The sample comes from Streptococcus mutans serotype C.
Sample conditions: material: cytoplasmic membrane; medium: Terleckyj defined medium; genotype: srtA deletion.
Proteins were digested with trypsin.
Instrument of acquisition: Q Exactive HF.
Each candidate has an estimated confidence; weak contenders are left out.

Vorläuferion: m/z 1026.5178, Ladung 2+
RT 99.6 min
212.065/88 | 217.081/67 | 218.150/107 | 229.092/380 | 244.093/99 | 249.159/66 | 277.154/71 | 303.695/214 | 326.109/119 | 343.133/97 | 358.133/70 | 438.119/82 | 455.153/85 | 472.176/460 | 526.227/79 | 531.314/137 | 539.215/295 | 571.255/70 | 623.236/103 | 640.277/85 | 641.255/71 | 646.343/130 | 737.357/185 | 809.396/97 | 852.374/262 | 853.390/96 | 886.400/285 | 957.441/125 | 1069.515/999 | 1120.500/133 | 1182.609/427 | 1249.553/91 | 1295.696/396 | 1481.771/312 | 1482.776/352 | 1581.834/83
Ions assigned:
y2	218.150
y5	531.314
y6	646.343
y7	809.396
y9	1069.515
y10	1182.609
y11	1295.696
y13	1481.771
b2	229.092
b3	343.133
b4	472.176
b5	571.255
b2-NH3	212.065
b3-NH3	326.109
b4-NH3	455.153
b6-H2O	640.277
b6-NH3	641.255
b8-NH3	853.390
internal NE	244.093
internal NNE	358.133
internal PYYD	539.215
y13 isotope	1482.776
Putative peptide: NNNEVSVILPYYDVVDAK
Est. probability: 0.99
Next best: none close
PTMs: none
Chemical formula: C92H142N22O31
Calculated monoisotopic mass: 2051.0211 Da
Cleavages seen: 11 of 17
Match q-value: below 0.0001
Protein: Glycogen synthase (glgA, Q8CWX0)
Position in protein: 33-50
Protein's organism: Streptococcus mutans
Residues whose order the peaks leave open: S6-V7, P10-Y11, V14-D16, A17-K18